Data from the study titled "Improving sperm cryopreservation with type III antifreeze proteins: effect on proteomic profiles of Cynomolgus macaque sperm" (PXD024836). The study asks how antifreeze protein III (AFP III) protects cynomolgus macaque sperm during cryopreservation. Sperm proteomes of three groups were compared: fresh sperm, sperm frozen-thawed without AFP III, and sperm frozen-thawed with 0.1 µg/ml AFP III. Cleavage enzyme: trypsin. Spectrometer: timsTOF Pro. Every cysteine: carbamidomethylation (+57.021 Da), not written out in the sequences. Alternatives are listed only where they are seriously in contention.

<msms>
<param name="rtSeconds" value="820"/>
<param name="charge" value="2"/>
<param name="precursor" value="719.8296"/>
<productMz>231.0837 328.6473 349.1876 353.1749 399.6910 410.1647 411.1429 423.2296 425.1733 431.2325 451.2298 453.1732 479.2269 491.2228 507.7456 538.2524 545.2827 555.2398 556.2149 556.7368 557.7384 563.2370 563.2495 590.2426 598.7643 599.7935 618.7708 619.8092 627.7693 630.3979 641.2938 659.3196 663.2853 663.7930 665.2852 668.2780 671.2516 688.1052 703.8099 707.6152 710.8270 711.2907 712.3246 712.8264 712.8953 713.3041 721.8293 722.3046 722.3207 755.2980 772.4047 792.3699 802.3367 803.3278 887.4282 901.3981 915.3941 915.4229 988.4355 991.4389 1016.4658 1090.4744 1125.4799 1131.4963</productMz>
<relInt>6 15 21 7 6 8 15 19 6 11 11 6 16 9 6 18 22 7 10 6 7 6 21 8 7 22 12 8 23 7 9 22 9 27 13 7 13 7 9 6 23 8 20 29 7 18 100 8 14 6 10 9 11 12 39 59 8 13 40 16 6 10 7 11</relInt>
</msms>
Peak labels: y3 = 349.19 | b7^2 = 399.69 | a4 = 423.23 | internal AEHS = 425.17 | b4 = 451.23 | b5 = 538.25 | y9^2 = 563.25 | y10-18^2 = 618.77 | y10^2 = 627.77 | y5 = 641.29 | y11^2 = 663.29 | precursor-18^2 = 710.83 | internal PYYEAM = 755.30 | y7 = 901.40 | y8 = 988.44 | b9 = 1090.47 | y9 = 1125.48
Possible peptides:
1) LAEHSPYYEAMK (0.99)
Modifications: none
Molecular formula: C65H95N15O20S
Calculated mass: 1437.6599 Da
Matched intensity: 32%
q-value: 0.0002
Termini: one end was not made by the enzyme